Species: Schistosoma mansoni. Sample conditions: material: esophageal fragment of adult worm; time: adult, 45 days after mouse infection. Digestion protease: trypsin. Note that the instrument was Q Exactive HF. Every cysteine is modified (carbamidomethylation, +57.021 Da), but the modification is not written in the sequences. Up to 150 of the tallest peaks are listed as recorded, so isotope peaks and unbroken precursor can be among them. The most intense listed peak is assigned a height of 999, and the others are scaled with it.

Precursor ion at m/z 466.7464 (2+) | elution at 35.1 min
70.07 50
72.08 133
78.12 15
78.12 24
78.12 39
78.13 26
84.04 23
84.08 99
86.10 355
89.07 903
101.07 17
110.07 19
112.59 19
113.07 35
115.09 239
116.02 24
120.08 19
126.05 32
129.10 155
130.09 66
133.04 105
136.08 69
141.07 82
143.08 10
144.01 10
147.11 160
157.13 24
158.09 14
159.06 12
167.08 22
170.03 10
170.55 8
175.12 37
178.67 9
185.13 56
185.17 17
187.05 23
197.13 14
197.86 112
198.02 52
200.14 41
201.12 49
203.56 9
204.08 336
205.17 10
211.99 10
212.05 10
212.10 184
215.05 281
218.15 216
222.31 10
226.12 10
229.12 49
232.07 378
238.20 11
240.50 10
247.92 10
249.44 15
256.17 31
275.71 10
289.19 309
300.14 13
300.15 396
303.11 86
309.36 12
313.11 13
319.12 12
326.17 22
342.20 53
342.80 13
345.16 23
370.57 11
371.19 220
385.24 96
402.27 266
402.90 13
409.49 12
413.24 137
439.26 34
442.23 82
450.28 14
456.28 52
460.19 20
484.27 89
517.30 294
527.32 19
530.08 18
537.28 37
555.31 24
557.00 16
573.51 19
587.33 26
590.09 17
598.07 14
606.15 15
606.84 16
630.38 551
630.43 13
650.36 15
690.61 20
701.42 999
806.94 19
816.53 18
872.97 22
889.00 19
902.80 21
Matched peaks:
mz,ion
147.11,y1
218.15,y2
289.19,y3
402.27,y4
517.30,y5
630.38,y6
701.42,y7
232.07,b2
303.11,b3
129.10,y1-18
130.09,y1-17
200.14,y2-18
201.12,y2-17
385.24,y4-17
204.08,a2
115.09,internal-AA-28
143.08,internal-AA
157.13,internal-AL-28
185.13,internal-AL
229.12,internal-LD
256.17,internal-IAA
300.15,internal-ALD
342.20,internal-LDI
345.16,internal-CAL
371.19,internal-DIAA
413.24,internal-ALDI
460.19,internal-CALD
84.08,K-17 immonium
86.10,L/I immonium
133.04,C(cam) immonium
Leading candidate: ACALDIAAK
Assignment confidence: 0.99
Other possibilities: none
PTMs: only the fixed ones
Elemental formula: C39H69N11O13S
Theoretical neutral mass: 931.4797 Da
Precursor mass error: -1.6 ppm
Share of listed intensity explained: 64%
Bond coverage: 7 of 8
Organism: Schistosoma mansoni